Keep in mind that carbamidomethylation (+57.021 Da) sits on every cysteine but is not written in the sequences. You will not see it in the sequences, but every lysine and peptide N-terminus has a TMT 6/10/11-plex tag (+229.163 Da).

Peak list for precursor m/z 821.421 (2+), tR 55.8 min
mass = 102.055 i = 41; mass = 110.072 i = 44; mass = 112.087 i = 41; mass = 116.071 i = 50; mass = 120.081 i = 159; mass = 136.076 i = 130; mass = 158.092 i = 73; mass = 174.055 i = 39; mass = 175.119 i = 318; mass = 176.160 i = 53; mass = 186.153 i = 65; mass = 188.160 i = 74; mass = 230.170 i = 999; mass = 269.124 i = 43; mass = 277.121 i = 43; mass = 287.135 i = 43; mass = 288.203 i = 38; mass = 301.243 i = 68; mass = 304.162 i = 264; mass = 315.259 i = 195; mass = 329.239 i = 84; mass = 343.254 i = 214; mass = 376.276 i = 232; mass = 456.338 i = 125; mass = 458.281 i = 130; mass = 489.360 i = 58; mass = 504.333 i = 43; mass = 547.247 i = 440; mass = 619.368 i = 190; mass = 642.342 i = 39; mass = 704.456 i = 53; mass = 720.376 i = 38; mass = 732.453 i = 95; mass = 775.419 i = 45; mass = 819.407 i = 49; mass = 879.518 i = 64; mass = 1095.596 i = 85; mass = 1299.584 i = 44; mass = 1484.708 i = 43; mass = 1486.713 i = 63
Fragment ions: 175.12 (y1), 304.16 (y2), 547.25 (y5), 1299.58 (y11), 343.25 (b1), 456.34 (b2), 619.37 (b3), 732.45 (b4), 879.52 (b5), 1095.60 (b7), 158.09 (y1-NH3), 287.14 (y2-NH3), 315.26 (a1), 704.46 (a4), 277.12 (int. IM[Dioxidation]), 102.06 (Imm-E), 112.09 (Imm-R-NH3), 120.08 (Imm-F), 230.17 (whole tag)
Candidate sequences: {"IIM[Dioxidation]LFTDGGEER": "good, 90%"}
Elemental formula: C68[13C]4H117N16[15N]O24S | Matched intensity: 71% | Backbone bonds with an ion: 8 of 11 | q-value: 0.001 | Taxon: Mus musculus | Observed mass: 1640.827 Da | Order taken from the database: T6-D7, G8-E10

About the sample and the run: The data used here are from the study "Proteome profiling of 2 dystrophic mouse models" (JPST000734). Sample species: Mus musculus. Protein digestion was performed with trypsin. These are HCD spectra acquired on Q Exactive.